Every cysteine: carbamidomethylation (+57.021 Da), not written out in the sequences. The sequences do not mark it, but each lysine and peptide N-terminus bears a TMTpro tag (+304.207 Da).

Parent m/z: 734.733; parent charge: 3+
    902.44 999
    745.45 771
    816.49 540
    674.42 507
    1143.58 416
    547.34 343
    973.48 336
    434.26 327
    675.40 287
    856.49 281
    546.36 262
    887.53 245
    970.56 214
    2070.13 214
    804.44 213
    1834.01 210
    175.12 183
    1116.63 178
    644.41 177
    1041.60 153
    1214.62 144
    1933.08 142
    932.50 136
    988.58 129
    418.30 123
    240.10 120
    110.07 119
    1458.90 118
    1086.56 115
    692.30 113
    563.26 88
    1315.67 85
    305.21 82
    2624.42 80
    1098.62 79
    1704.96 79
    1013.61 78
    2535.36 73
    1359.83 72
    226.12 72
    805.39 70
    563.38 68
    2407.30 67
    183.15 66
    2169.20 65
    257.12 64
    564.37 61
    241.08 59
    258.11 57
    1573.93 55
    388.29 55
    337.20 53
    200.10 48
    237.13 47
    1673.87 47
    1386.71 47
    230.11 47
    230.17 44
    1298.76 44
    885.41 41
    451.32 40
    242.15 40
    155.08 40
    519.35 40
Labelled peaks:
mz,ion
175.12,y(1)
200.10,int(QA)
230.11,int(TAG)
242.15,int(AGL)
257.12,int(QQ)
305.21,tag ion
418.30,b(1)
546.36,b(2)
563.26,y(4)
674.42,b(3)
692.30,y(5)
745.45,b(4)
805.39,y(6)
816.49,b(5)
885.41,y(7)-NH3
887.53,b(6)
902.44,y(7)
970.56,b(7)-H2O
973.48,y(8)
988.58,b(7)
1041.60,b(8)-H2O
1086.56,y(9)
1098.62,b(9)-H2O
1116.63,b(9)
1143.58,y(10)
1214.62,y(11)
1315.67,y(12)
1386.71,y(13)
Ranking:
* IQQAAATAGLAPIELCDR - very strong
PTMs: only the fixed ones; Matched intensity: 60%; Cleavages seen: 15 of 17; Species: Rattus norvegicus; Neutral mass: 2201.177 Da; Residues the ladder does not order: L15-D17

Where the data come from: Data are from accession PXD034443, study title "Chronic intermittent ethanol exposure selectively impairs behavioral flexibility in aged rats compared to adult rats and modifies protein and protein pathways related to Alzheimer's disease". Taxonomy: Rattus norvegicus. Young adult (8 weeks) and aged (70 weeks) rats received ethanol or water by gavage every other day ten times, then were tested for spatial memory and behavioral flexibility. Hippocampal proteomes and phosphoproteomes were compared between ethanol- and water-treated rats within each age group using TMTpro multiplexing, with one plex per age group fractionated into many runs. Enzymatic digestion was performed using trypsin. The data come from Q Exactive HF.